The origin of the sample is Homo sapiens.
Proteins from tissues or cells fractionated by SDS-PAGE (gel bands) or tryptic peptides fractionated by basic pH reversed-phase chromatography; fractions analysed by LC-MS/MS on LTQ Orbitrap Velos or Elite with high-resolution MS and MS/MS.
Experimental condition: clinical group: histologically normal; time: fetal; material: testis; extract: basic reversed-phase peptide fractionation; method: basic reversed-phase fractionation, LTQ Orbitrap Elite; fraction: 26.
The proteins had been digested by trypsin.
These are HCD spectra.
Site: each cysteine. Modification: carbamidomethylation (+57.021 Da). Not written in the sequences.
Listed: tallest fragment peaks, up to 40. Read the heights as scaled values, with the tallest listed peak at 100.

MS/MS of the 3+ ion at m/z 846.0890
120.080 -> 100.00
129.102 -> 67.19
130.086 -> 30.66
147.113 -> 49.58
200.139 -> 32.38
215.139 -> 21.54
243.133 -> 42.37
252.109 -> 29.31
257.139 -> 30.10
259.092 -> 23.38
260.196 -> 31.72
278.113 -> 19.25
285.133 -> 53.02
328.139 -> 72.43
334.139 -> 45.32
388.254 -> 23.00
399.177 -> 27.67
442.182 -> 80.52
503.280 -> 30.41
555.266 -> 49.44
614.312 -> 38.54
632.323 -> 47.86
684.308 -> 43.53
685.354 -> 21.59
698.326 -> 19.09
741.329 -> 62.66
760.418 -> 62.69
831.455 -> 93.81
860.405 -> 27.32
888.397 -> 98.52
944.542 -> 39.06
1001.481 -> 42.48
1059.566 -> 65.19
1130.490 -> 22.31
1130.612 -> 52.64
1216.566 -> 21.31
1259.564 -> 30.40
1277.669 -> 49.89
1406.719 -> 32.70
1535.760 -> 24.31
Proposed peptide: [+43.0058]-FHNLEGFLEEFADIAKEDQIK (almost certain)
Formula: C115H170N28O37
Precursor mass error: +6.7 ppm
Organism: Homo sapiens
Fragment matches:
| m/z | ion |
|---|---|
| 120.08 | imm(F) |
| 888.40 | b7 |
| 831.46 | y7 |
| 442.18 | b3 |
| 328.14 | b2 |
| 129.10 | y1-H2O |
| 1059.57 | y9 |
| 760.42 | y6 |
| 741.33 | b6 |
| 1130.61 | y10 |
| 1277.67 | y11 |
| 147.11 | y1 |
| 555.27 | b4 |
| 632.32 | y5 |
| 334.14 | int(EGF) |
| 684.31 | b5 |
| 1001.48 | b8 |
| 243.13 | int(LE) |
| 944.54 | y8 |
| 614.31 | y5-H2O |
| 1406.72 | y12 |
| 200.14 | int(AK) |
| 260.20 | y2 |
| 130.09 | y1-NH3 |
| 503.28 | y4 |
| 1259.56 | b10 |
| 252.11 | int(HN) |
| 860.41 | a7 |
| 1535.76 | y13 |
| 259.09 | int(EE) |
| 388.25 | y3 |
| 215.14 | int(LE-CO) |